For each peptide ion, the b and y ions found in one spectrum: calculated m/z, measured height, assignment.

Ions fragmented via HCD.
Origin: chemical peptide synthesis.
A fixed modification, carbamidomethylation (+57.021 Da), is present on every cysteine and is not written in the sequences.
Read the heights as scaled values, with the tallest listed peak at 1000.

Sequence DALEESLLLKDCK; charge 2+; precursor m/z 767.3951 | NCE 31
147.113[100] (y(1))
187.071[710] (b(2))
300.155[620] (b(3))
307.143[1000] (y(2))
422.170[420] (y(3))
429.198[300] (b(4))
550.265[590] (y(4))
553.300[90] (y(9)^2)
558.241[110] (b(5))
617.821[180] (y(10)^2)
645.273[120] (b(6))
663.349[600] (y(5))
674.363[220] (y(11)^2)
709.882[80] (y(12)^2)
758.357[130] (b(7))
776.433[540] (y(6))
871.441[110] (b(8))
889.518[340] (y(7))
976.550[700] (y(8))
1105.592[670] (y(9))
1227.647[230] (b(11))
1234.635[620] (y(10))
1347.719[70] (y(11))

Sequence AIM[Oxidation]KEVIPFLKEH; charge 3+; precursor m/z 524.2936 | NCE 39
156.077[1000] (y(1))
185.128[320] (b(2))
263.653[20] (y(4)^2)
285.119[450] (y(2))
332.164[420] (b(3))
337.187[50] (y(5)^2)
344.689[20] (b(6)^2)
385.713[510] (y(6)^2)
413.214[520] (y(3))
460.259[150] (b(4))
526.298[470] (y(4))
589.301[430] (b(5))
673.367[300] (y(5))
688.370[400] (b(6))
770.420[400] (y(6))
801.454[50] (b(7))
883.504[20] (y(7))

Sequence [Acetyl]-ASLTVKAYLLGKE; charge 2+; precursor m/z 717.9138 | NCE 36
148.060[70] (y(1))
201.087[470] (b(2))
276.155[770] (y(2))
314.171[630] (b(3))
333.177[1000] (y(3))
415.219[770] (b(4))
446.261[410] (y(4))
461.274[250] (y(8)^2)
510.808[20] (y(9)^2)
514.287[130] (b(5))
559.345[240] (y(5))
617.874[70] (y(11)^2)
642.382[20] (b(6))
661.390[90] (y(12)^2)
713.419[480] (b(7))
722.408[190] (y(6))
793.445[300] (y(7))
876.483[380] (b(8))
921.540[470] (y(8))
989.567[150] (b(9))
1020.609[290] (y(9))
1102.651[30] (b(10))
1121.656[350] (y(10))
1159.672[20] (b(11))
1234.741[30] (y(11))
1321.773[30] (y(12))

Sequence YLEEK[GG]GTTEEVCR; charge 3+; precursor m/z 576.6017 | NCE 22
175.119[30] (y(1))
217.613[10] (y(3)^2)
277.155[410] (b(2))
335.150[90] (y(2))
346.655[20] (y(5)^2)
389.193[20] (b(5)^2)
397.179[110] (y(6)^2)
406.197[80] (b(3))
434.218[150] (y(3))
447.703[20] (y(7)^2)
468.227[40] (b(7)^2)
476.214[30] (y(8)^2)
518.751[30] (b(8)^2)
535.240[50] (b(4))
563.261[280] (y(4))
583.272[50] (b(9)^2)
597.283[170] (y(9)^2)
647.794[40] (b(10)^2)
661.804[180] (y(10)^2)
692.303[240] (y(5))
726.325[1000] (y(11)^2)
777.378[40] (b(5))
782.867[260] (y(12)^2)
793.351[180] (y(6))
834.399[30] (b(6))
894.399[30] (y(7))
935.447[50] (b(7))
951.420[100] (y(8))
1036.495[30] (b(8))

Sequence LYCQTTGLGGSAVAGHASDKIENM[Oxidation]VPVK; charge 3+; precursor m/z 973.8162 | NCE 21
963.491[333] (y(19)^2)
992.002[1000] (y(20)^2)
1077.055[667] (y(22)^2)
1127.578[667] (y(23)^2)
1178.102[333] (y(24)^2)

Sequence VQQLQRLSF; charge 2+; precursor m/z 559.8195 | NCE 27
166.086[100] (y(1))
228.134[450] (b(2))
253.118[150] (y(2))
356.193[160] (b(3))
366.202[20] (y(3))
377.222[90] (b(6)^2)
433.764[30] (b(7)^2)
446.256[40] (y(7)^2)
469.277[50] (b(4))
477.280[80] (b(8)^2)
510.285[80] (y(8)^2)
522.303[130] (y(4))
597.336[20] (b(5))
650.362[230] (y(5))
753.437[70] (b(6))
763.446[340] (y(6))
866.521[140] (b(7))
891.505[1000] (y(7))
953.553[60] (b(8))
1019.563[20] (y(8))

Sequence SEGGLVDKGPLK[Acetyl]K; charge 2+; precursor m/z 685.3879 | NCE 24
147.113[220] (y(1))
217.082[40] (b(2))
317.218[250] (y(2))
331.125[110] (b(4))
444.209[220] (b(5))
527.355[110] (y(4))
543.277[120] (b(6))
548.840[90] (y(10)^2)
577.351[1000] (y(11)^2)
584.377[260] (y(5))
612.335[240] (b(12)^2)
641.872[110] (y(12)^2)
658.304[170] (b(7))
712.472[300] (y(6))
786.399[60] (b(8))
827.499[480] (y(7))
843.421[40] (b(9))
926.567[430] (y(8))
1053.557[160] (b(11))
1153.694[140] (y(11))
1223.663[260] (b(12))

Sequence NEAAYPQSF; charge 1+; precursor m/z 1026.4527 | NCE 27
244.093[60] (b(2))
315.130[120] (b(3))
381.177[30] (y(3))
386.167[260] (b(4))
478.230[1000] (y(4))
549.230[70] (b(5))
641.293[170] (y(5))

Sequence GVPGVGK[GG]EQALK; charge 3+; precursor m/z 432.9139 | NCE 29
147.113[240] (y(1))
157.097[220] (b(2))
254.150[110] (b(3))
260.197[100] (y(2))
311.171[40] (b(4))
331.234[110] (y(3))
415.740[40] (y(6)^2)
444.251[50] (y(7)^2)
459.293[80] (y(4))
493.785[80] (y(8)^2)
522.296[50] (y(9)^2)
570.822[1000] (y(10)^2)
588.335[140] (y(5))
830.473[40] (y(6))
887.495[180] (y(7))
986.563[50] (y(8))
1043.584[110] (y(9))

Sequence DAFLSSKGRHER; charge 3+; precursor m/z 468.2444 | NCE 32
175.119[170] (y(1))
187.071[130] (b(2))
304.162[10] (y(2))
327.675[20] (y(5)^2)
334.140[80] (b(3))
391.723[30] (y(6)^2)
435.239[100] (y(7)^2)
441.220[40] (y(3))
447.224[20] (b(4))
478.755[810] (y(8)^2)
535.297[1000] (y(9)^2)
608.831[640] (y(10)^2)
644.349[30] (y(11)^2)
654.343[10] (y(5))

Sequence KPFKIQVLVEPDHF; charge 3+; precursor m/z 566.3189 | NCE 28
226.155[140] (b(2))
303.145[340] (y(2))
307.705[60] (b(5)^2)
371.734[80] (b(6)^2)
373.223[260] (b(3))
421.268[380] (b(7)^2)
477.810[440] (b(8)^2)
515.225[880] (y(4))
527.345[80] (b(9)^2)
591.866[240] (b(10)^2)
644.267[440] (y(5))
662.867[200] (y(11)^2)
697.906[160] (b(12)^2)
736.401[280] (y(12)^2)
742.461[140] (b(6))
743.336[780] (y(6))
784.927[1000] (y(13)^2)
841.529[140] (b(7))
856.420[400] (y(7))
955.488[140] (y(8))
1196.631[80] (y(10))

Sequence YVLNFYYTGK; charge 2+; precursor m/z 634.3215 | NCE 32
147.113[60] (y(1))
204.134[150] (y(2))
263.139[730] (b(2))
305.182[380] (y(3))
376.223[40] (b(3))
468.245[420] (y(4))
490.266[20] (b(4))
631.309[320] (y(5))
637.334[20] (b(5))
778.377[360] (y(6))
892.420[510] (y(7))
1005.504[1000] (y(8))
1104.572[110] (y(9))